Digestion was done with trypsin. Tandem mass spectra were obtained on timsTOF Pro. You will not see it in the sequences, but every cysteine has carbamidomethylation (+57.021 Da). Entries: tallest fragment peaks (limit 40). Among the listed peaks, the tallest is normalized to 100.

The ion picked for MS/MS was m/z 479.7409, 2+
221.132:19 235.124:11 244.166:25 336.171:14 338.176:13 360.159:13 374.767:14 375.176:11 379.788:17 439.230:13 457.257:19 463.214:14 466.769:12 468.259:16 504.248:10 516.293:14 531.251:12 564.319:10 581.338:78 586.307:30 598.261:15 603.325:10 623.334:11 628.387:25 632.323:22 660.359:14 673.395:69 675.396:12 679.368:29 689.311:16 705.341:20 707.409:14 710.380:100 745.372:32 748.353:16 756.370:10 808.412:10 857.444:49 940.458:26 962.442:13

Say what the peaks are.
  244.17 y2
  468.26 y4
  581.34 y5
  710.38 y6
  857.44 y7
  564.32 y5-NH3
  360.16 b3-H2O
  221.13 a2

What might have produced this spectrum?
1. TFELSHPK [good]

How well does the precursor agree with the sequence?
The error is -25.8 ppm, given a calculated m/z of 479.7533.

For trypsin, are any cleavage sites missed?
No missed cleavages.